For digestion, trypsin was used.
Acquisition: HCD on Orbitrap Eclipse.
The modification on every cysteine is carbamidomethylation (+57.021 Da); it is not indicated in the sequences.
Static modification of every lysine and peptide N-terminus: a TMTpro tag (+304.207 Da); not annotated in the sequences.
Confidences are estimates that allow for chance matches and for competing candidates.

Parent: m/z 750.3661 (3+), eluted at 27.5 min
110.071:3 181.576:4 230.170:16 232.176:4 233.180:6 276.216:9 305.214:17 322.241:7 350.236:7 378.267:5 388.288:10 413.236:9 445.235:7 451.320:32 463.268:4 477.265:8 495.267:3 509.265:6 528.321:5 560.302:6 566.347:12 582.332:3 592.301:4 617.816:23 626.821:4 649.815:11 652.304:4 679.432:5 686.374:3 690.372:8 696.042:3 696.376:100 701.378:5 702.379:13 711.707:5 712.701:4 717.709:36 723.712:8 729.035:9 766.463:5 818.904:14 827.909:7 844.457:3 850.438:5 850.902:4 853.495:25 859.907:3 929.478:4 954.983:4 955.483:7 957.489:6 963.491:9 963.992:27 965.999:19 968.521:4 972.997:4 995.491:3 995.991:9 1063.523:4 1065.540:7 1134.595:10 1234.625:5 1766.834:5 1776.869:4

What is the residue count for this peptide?
A total of 14 residues.

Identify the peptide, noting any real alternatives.
M(+15.99)GHSRQPS(+79.97)DSSIDK
Match confidence: secure, 98%

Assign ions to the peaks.
110.071: immonium H | 305.214: tag ion | 445.235: b5^2 | 451.320: y1 | 566.347: y2 | 582.332: b3-64 | 592.301: b8-98^2 | 649.815: b9-98^2 | 679.432: y3 | 717.709: p-98^3 | 729.035: p-64^3 | 766.463: y4 | 850.438: y13-98^2 | 850.902: b13-98^2 | 853.495: y5 | 968.521: y6 | 1134.595: y8-98

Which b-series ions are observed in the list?
b5.

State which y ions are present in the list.
y1, y2, y3, y4, y5 and y6.

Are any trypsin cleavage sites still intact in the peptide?
Yes, 1; the enzyme did not cut after R5.